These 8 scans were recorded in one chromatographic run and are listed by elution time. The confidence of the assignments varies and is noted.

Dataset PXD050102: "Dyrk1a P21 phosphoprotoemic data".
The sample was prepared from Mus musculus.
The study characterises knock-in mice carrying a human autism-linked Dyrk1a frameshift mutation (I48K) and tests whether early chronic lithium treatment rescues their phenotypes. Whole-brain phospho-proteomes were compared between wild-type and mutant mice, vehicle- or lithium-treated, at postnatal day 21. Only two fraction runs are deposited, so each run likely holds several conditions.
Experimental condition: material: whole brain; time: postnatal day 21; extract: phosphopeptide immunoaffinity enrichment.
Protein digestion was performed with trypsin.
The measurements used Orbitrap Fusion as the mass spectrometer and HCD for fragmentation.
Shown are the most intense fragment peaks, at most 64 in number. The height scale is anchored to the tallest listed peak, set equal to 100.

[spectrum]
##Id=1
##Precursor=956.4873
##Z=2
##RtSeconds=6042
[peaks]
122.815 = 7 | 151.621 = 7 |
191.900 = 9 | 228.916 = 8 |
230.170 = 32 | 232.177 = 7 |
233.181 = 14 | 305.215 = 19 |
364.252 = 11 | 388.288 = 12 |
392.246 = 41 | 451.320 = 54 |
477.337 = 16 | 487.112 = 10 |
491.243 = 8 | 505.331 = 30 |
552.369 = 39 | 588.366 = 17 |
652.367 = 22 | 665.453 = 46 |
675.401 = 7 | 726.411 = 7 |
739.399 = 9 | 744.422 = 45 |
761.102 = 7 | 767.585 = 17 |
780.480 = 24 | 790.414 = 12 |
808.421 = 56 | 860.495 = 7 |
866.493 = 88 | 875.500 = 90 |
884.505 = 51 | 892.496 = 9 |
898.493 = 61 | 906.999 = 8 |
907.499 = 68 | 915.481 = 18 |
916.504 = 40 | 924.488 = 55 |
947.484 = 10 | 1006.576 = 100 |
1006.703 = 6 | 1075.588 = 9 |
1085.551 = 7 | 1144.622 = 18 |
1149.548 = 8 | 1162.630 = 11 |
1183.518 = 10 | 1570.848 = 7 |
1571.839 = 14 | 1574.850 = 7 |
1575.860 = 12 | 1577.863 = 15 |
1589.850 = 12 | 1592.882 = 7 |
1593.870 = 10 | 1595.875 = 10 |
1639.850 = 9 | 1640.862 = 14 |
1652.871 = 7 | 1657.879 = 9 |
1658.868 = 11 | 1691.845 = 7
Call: [+304.2071]-SLM[+15.9949]SS[+79.9663]PEDLTK[+304.2071]
Assignment confidence: 0.98
Modified residues: a TMTpro tag on the N-terminus, oxidation on M3, phosphorylation on S5 and a TMTpro tag on K11
Intensity explained: 47%
Cleavages seen: 9 of 10
Observed mass: 1910.960 Da
Fragment ions:
451.320  y1
552.369  y2
665.453  y3
780.480  y4
1006.576  y6
392.246  b1
505.331  b2
652.367  b3
739.399  b4
892.496  y5-NH3
1075.588  y7-H3PO4
1162.630  y8-H3PO4
588.366  b3-CH4SO
675.401  b4-CH4SO
808.421  b5-H3PO4
1149.548  b8-H3PO4
1183.518  b8-CH4SO
364.252  a1
477.337  a2
907.499  precursor-H3PO4^2
924.488  precursor-CH4SO^2
947.484  precursor-H2O^2
305.215  intact tag

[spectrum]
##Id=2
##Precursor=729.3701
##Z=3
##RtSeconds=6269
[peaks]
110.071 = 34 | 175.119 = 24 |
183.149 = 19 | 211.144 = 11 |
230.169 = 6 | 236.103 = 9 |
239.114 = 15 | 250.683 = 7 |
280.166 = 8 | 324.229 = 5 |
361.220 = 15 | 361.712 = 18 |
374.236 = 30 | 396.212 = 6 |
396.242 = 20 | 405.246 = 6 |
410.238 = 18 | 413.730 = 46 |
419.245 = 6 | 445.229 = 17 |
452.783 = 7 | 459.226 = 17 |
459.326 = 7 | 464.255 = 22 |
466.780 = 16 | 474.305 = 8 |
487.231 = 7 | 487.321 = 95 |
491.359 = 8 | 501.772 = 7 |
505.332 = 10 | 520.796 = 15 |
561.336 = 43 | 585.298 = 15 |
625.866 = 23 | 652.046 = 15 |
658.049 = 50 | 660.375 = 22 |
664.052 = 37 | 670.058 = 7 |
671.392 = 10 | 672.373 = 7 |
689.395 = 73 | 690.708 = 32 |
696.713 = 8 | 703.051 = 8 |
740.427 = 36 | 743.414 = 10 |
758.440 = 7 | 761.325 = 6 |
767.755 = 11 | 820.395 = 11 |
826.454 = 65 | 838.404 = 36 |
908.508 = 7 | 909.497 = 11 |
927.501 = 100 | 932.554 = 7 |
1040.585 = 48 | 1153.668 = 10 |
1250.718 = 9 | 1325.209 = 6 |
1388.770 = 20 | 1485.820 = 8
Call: [+304.2071]-S[+79.9663]LPSS[+79.9663]PLLTHQSISVR
Assignment confidence: 0.90
Alternatives: [+304.2071]-SLPS[+79.9663]S[+79.9663]PLLTHQSISVR (confidence 0.05)
The site of the modification is ambiguous.
Modified residues: a TMTpro tag on the N-terminus, phosphorylation on S1 and phosphorylation on S5
Intensity explained: 60%
Cleavages seen: 11 of 15
Observed mass: 2185.088 Da
Fragment ions (top candidate):
175.119  y1
361.220  y3
474.305  y4
561.336  y5
689.395  y6
826.454  y7
413.730  y7^2
927.501  y8
464.255  y8^2
1040.585  y9
520.796  y9^2
1153.668  y10
1250.718  y11
625.866  y11^2
585.298  b2
672.373  y6-NH3
909.497  y8-H2O
660.375  y12-H3PO4^2
487.321  b2-H3PO4
838.404  b5-H3PO4
696.713  precursor-H3PO4^3
183.149  internal-LP-CO
211.144  internal-LP
239.114  internal-TH
324.229  internal-PLL
110.071  immonium H

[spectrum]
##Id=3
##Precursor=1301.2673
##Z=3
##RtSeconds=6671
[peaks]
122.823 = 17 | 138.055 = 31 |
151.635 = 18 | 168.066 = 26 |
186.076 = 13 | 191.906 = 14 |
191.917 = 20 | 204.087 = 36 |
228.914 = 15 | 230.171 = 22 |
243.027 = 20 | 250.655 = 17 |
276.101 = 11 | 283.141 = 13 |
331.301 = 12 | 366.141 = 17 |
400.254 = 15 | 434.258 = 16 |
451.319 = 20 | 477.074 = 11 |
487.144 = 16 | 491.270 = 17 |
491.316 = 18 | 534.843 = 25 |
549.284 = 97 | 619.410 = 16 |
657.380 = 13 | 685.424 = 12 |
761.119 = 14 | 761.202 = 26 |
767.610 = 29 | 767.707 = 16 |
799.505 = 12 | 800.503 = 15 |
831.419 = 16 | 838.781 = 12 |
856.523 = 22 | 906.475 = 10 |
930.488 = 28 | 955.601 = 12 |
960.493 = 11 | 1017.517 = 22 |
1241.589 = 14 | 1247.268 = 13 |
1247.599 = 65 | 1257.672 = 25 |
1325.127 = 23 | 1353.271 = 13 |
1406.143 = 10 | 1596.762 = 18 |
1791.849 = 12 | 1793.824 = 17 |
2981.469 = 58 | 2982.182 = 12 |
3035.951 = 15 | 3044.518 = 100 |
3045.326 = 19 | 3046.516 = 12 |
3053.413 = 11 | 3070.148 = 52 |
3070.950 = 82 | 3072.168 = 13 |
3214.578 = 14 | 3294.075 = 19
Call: [+304.2071]-EDPGQVSS[+79.9663]FFNSEEAESGEDEDIVGPM[+15.9949]PAK[+304.2071]
Assignment confidence: 0.60
Alternatives: [+304.2071]-EDPGQVSSFFNS[+79.9663]EEAESGEDEDIVGPM[+15.9949]PAK[+304.2071] (confidence 0.15); [+304.2071]-EDPGQVSSFFNSEEAES[+79.9663]GEDEDIVGPM[+15.9949]PAK[+304.2071] (confidence 0.10)
The site of the modification is ambiguous.
Observed mass: 3900.780 Da
Fragment ions (top candidate):
451.319  y1
619.410  y3
434.258  b1
549.284  b2
831.419  b5
930.488  b6
1017.517  b7
799.505  y5-CH4SO
856.523  y6-CH4SO

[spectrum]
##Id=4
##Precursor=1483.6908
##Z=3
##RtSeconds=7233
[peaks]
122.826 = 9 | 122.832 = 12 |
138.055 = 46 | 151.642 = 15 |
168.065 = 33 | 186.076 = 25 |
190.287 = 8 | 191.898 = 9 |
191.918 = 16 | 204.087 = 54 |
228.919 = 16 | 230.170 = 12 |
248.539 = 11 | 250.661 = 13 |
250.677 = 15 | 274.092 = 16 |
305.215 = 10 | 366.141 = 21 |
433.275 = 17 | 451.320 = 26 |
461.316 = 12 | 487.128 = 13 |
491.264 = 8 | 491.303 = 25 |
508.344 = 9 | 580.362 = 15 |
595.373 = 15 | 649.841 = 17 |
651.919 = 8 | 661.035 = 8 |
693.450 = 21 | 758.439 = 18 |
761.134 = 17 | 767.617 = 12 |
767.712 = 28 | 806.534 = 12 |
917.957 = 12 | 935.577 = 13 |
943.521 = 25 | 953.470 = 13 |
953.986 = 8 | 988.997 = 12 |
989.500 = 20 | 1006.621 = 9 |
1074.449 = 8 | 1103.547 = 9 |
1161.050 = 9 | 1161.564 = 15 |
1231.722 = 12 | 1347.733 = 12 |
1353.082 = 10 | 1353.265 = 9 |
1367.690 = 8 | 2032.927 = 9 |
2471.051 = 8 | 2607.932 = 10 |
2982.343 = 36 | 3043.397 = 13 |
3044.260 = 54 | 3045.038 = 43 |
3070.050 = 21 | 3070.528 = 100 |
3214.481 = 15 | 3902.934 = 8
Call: [+304.2071]-RPQFSPIESC[+57.0215]QAEAAAASNGT[+79.9663]GDEEDDGPAAELLEK[+304.2071]
Assignment confidence: 0.75
Alternatives: [+304.2071]-RPQFSPIESC[+57.0215]QAEAAAAS[+79.9663]NGTGDEEDDGPAAELLEK[+304.2071] (confidence 0.10)
The site of the modification is ambiguous.
Observed mass: 4448.051 Da
Fragment ions (top candidate):
451.320  y1
580.362  y2
693.450  y3
806.534  y4
935.577  y5
1006.621  y6
1231.722  y9
461.316  b1
917.957  b13^2
953.470  b14^2
988.997  b15^2
1103.547  b18^2
305.215  intact tag
989.500  b15^2 13C

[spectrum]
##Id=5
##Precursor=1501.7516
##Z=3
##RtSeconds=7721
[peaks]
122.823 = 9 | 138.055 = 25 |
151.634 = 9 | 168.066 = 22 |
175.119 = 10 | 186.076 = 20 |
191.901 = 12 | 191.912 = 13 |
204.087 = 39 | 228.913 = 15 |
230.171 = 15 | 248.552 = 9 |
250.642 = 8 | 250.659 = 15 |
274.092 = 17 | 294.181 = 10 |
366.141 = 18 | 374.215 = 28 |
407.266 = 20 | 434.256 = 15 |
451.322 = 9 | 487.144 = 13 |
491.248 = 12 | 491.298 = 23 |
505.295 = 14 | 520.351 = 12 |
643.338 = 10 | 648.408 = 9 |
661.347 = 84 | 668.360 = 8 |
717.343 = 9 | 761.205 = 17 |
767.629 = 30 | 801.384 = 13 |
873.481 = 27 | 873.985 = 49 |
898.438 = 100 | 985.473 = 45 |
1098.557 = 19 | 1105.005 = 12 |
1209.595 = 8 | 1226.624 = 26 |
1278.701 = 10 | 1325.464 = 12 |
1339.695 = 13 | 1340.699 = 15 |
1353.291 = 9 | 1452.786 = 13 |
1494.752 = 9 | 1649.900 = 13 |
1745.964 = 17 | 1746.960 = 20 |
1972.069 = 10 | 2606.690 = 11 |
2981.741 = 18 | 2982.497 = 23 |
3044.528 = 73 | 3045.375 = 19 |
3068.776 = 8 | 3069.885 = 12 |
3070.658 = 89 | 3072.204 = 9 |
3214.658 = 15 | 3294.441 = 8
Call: [+304.2071]-EASS[+79.9663]PPTHIQLQEEM[+15.9949]EPVEGPAPPVLIQLSPPNTDAGAR
Assignment confidence: 0.75
Alternatives: [+304.2071]-EAS[+79.9663]SPPTHIQLQEEM[+15.9949]EPVEGPAPPVLIQLSPPNTDAGAR (confidence 0.15)
The site of the modification is ambiguous.
Observed mass: 4502.233 Da
Fragment ions (top candidate):
175.119  y1
374.215  y4
801.384  y8
898.438  y9
985.473  y10
1098.557  y11
1226.624  y12
1339.695  y13
1452.786  y14
1745.964  y17
873.481  y17^2
434.256  b1
505.295  b2
1209.595  y12-NH3
661.347  b4-H3PO4
294.181  internal-PPV
407.266  internal-PPVL
520.351  internal-PPVLI
648.408  internal-PPVLIQ
873.985  y17^2 13C
1340.699  y13 13C
1746.960  y17 13C

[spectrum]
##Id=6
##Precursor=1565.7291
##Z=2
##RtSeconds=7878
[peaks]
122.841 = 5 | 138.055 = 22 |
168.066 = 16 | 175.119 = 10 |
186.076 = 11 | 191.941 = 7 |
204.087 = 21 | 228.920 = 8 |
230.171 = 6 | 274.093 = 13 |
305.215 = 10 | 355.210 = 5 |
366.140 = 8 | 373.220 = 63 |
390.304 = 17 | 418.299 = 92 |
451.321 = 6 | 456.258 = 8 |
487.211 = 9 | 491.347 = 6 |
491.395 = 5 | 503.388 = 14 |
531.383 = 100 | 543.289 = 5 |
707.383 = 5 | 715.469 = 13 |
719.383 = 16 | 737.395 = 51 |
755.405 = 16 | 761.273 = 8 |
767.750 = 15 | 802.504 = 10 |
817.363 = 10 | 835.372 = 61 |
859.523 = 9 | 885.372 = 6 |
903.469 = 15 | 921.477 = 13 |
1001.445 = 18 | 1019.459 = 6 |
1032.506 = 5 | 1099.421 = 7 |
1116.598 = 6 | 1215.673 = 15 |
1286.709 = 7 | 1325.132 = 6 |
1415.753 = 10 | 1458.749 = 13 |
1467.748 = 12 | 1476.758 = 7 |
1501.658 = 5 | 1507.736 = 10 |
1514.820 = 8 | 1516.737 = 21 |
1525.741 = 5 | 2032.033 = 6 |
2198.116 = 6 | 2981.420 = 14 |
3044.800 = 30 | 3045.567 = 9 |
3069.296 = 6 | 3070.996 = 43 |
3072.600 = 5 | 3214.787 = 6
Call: [+304.2071]-LLPSSGPC[+57.0215]VAEVSTAEEPS[+79.9663]PPST[+79.9663]PTR
Assignment confidence: 0.95
Modified residues: a TMTpro tag on the N-terminus, carbamidomethylation on C8, phosphorylation on S19 and phosphorylation on T23
Intensity explained: 58%
Cleavages seen: 14 of 25
Observed mass: 3129.444 Da
Fragment ions:
175.119  y1
373.220  y3
835.372  y7
1099.421  y9
418.299  b1
531.383  b2
715.469  b4
802.504  b5
859.523  b6
1116.598  b8
1215.673  b9
1286.709  b10
1415.753  b11
1514.820  b12
2032.033  b17
355.210  y3-H2O
456.258  y4-H3PO4
543.289  y5-H3PO4
737.395  y7-H3PO4
817.363  y7-H2O
1001.445  y9-H3PO4
2198.116  b19-H3PO4
390.304  a1
503.388  a2
1516.737  precursor-H3PO4^2
305.215  intact tag

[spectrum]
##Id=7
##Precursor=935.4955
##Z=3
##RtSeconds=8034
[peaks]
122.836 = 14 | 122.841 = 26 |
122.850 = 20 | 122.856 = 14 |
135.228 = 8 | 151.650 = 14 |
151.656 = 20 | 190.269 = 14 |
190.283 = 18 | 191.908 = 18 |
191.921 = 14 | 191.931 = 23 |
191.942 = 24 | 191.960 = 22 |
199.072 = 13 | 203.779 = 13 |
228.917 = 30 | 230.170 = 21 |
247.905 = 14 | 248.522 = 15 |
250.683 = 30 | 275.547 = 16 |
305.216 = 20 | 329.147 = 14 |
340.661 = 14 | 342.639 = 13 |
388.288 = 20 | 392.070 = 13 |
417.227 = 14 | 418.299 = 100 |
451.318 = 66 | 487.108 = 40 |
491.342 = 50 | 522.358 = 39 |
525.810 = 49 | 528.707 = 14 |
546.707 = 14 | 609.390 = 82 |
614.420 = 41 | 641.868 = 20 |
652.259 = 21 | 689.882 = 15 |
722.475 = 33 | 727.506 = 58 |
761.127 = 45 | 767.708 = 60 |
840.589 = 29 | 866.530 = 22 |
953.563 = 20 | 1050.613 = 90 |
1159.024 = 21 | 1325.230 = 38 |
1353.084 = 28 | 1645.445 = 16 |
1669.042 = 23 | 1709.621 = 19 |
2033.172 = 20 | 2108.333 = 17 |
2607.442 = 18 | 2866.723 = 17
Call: [+304.2071]-IPVLLS[+79.9663]EEDTGSEPSGSLSAK[+304.2071]
Assignment confidence: 0.95
Modified residues: a TMTpro tag on the N-terminus, phosphorylation on S6 and a TMTpro tag on K21
Intensity explained: 41%
Cleavages seen: 11 of 20
Observed mass: 2803.465 Da
Fragment ions:
451.318  y1
522.358  y2
609.390  y3
722.475  y4
866.530  y6
953.563  y7
1050.613  y8
525.810  y8^2
418.299  b1
614.420  b3
727.506  b4
840.589  b5
329.147  internal-PSGS
305.216  intact tag

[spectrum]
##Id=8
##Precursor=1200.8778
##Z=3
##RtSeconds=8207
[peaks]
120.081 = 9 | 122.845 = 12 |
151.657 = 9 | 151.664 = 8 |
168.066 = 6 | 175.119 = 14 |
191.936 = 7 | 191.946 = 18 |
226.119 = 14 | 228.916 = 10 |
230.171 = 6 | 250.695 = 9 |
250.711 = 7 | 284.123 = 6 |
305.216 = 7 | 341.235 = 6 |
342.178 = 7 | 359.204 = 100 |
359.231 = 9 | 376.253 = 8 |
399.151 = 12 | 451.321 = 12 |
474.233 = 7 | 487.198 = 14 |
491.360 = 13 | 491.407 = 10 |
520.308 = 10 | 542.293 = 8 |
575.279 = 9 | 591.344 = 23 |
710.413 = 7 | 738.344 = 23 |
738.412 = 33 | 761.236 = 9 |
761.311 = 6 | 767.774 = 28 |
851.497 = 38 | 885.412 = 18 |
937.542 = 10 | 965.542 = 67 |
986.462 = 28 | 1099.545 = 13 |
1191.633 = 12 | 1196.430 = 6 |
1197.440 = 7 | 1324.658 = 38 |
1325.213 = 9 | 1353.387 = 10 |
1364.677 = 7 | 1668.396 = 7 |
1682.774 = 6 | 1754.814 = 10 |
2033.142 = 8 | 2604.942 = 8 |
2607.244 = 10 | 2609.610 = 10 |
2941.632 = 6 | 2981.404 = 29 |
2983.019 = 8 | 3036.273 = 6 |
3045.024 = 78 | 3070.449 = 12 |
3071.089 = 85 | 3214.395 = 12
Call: [+304.2071]-AGSAFLNPEGDS[+79.9663]STEAENDPQLTFYTDPSR
Assignment confidence: 0.50
Alternatives: [+304.2071]-AGSAFLNPEGDSS[+79.9663]TEAENDPQLTFYTDPSR (confidence 0.30); [+304.2071]-AGSAFLNPEGDSST[+79.9663]EAENDPQLTFYTDPSR (confidence 0.15)
The site of the modification is ambiguous.
Observed mass: 3599.612 Da
Fragment ions (top candidate):
175.119  y1
359.204  y3
474.233  y4
575.279  y5
738.344  y6
885.412  y7
986.462  y8
1099.545  y9
1324.658  y11
1682.774  y14
376.253  b1
520.308  b3
591.344  b4
738.412  b5
851.497  b6
965.542  b7
1191.633  b9
342.178  y3-NH3
937.542  a7
226.119  internal-PQ
284.123  internal-PEG
399.151  internal-PEGD
120.081  immonium F
305.216  intact tag